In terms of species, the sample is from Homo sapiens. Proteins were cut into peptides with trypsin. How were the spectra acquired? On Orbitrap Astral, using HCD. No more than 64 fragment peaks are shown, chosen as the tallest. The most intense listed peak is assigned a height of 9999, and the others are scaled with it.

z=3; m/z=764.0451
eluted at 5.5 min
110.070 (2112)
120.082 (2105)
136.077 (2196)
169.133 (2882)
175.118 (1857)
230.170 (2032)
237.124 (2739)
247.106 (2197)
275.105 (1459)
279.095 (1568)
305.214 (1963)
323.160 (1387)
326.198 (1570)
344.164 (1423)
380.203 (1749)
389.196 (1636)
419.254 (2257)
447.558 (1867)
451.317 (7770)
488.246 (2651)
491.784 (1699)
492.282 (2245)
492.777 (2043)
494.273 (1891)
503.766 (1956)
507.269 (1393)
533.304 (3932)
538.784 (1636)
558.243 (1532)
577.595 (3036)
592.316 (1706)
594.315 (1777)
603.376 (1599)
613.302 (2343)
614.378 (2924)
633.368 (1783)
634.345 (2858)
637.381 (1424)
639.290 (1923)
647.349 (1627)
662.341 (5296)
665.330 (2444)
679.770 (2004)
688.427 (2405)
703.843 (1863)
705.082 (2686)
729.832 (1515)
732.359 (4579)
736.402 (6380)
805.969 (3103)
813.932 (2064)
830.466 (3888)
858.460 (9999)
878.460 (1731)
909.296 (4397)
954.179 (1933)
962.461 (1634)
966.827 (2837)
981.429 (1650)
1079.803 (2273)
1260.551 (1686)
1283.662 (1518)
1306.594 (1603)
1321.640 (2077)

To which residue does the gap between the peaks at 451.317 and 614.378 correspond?
Difference 163.061, in line with tyrosine (Y) (residue mass 163.063).

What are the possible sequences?
[TMTpro]-NNEPVM[Oxidation]YTYDEYK[TMTpro] (probable)

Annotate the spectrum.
{"immonium Y": 136.077, "whole tag": 305.214, "PVM[Oxidation] internal": 344.164, "b(1)": 419.254, "y(1)": 451.317, "b(2)": 533.304, "y(2)": 614.378, "a(3)": 634.345, "b(3)": 662.341, "a(5)": 830.466, "b(5)": 858.460}

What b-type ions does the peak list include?
b1, b2, b3 and b5.

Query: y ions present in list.
y1 and y2.

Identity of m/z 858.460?
Identity of m/z 858.460: b(5) - the first 5 residues (NNEPV), charge 1+.